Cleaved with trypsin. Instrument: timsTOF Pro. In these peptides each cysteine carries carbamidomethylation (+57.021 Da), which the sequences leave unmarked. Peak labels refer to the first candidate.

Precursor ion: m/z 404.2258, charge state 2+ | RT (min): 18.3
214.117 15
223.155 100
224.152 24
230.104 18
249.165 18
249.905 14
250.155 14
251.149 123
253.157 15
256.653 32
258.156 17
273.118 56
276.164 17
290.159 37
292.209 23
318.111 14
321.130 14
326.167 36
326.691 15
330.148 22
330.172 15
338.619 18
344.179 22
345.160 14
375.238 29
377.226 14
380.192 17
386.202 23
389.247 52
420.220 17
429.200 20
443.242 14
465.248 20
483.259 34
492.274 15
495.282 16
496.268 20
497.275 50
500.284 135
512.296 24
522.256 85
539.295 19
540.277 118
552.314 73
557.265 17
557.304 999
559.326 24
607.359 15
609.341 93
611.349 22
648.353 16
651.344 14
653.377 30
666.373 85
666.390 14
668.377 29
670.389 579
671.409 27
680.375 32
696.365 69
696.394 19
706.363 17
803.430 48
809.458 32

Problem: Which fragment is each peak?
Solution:
mz,ion
223.155,a2
251.149,b2
273.118,y2-NH3
290.159,b3-H2O
326.691,y6-H2O^2
386.202,y3-NH3
483.259,y4-NH3
500.284,y4
539.295,y5-H2O
540.277,y5-NH3
557.304,y5
670.389,y6

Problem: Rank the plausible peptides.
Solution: HLGPIDR (very high)